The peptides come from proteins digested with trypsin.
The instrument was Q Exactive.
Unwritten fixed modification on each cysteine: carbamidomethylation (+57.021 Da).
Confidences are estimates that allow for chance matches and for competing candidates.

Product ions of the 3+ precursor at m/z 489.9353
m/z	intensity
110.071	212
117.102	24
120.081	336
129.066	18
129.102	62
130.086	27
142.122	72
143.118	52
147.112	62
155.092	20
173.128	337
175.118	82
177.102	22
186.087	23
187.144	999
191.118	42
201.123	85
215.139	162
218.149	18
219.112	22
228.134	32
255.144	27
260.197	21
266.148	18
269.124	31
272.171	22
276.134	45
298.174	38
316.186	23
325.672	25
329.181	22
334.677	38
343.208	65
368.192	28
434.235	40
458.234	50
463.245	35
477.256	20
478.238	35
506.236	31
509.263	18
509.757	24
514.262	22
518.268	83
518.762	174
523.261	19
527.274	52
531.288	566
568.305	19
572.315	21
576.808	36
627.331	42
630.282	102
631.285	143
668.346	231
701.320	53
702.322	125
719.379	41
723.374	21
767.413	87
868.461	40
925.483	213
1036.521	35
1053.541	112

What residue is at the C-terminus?
Residue: arginine (R).

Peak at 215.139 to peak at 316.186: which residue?
The gap equals 101.047 and corresponds to threonine (T), which has a residue mass of 101.048.

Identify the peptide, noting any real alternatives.
TITVQGTVHPSATR, probability 99%

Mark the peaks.
175.118: y1, 434.235: y4, 531.288: y5, 266.148: y5++, 668.346: y6, 334.677: y6++, 767.413: y7, 868.461: y8, 925.483: y9, 463.245: y9++, 1053.541: y10, 527.274: y10++, 576.808: y11++, 627.331: y12++, 215.139: b2, 316.186: b3, 514.262: y5-NH3, 325.672: y6-H2O++, 1036.521: y10-NH3, 518.268: y10-H2O++, 518.762: y10-NH3++, 298.174: b3-H2O, 187.144: a2, 173.128: int TV-CO, 186.087: int QG, 201.123: int TV, 228.134: int VQ, 329.181: int TVQ, 110.071: immonium H